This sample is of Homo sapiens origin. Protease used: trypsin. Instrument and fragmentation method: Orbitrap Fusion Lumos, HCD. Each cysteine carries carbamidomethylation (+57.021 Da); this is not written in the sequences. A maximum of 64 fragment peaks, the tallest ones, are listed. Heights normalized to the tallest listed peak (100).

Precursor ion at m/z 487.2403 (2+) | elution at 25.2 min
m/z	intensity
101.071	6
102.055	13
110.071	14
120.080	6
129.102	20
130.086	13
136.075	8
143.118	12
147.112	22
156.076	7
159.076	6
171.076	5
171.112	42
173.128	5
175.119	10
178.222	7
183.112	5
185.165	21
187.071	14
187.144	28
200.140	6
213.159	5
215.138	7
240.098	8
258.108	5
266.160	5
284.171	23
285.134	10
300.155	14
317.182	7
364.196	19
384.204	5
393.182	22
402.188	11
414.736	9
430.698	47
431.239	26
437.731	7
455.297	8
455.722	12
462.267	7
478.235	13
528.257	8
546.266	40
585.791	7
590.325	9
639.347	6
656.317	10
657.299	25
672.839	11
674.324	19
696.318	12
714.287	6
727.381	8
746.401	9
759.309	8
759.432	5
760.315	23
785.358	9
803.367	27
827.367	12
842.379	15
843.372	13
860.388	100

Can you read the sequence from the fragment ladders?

Precursor: m/z 487.2403; charge: 2+; neutral mass: 972.466 Da.

y-ion series, C-terminus onward, starting at 19.018 (water plus a proton):
y1 147.112: +128.094 = K
y2 284.171: +137.059 = H
y3 431.239: +147.068 = F
y4 546.266: +115.027 = possibly D
y5 674.324: +128.058 = Q
y6 803.367: +129.043 = E
y7 860.388: +57.021 = G
Last y ion to MH+: 113.09 = L/I

b series (read from the N-terminus; start 1.007, a proton):
b2 171.112: +170.105 = tentatively A + V, or G + L/I, order unknown
b3 300.155: +129.043 = E
b? 827.367: +527.212 = a gap, not read here
Beyond the last b ion, up to the whole peptide (MH+, less water): 128.10 = K

Partial sequence: LGEQ[115.027]FHK. Leu and Ile weigh the same, so both are written L.

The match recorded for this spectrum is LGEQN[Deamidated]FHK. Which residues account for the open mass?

115.027: N[Deamidated], 115.027 by calculation
The peptide's calculated mass is 972.466 Da.

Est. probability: 95%
Other possibilities: LGEQ[Deamidated]NFHK, probability 5%
Matched peaks (top candidate):
ion	m/z
y7+	860.388
y7++	430.698
b2+	171.112
y4+	546.266
y6+	803.367
y3+	431.239
y5-NH3+	657.299
y2+	284.171
y6-H2O++	393.182
y1+	147.112
y1-H2O+	129.102
y5+	674.324
y7-H2O+	842.379
immonium H	110.071
internal-GE	187.071
b3+	300.155
immonium E	102.055
precursor-H2O++	478.235
y1-NH3+	130.086
b7+	827.367
a2+	143.118
y6++	402.188
internal-FH	285.134
y6-H2O+	785.358
internal-EQ-H2O	240.098
y4-H2O+	528.257
immonium F	120.080
immonium Q	101.071
internal-GE-CO	159.076
y2-H2O+	266.160
internal-EQ	258.108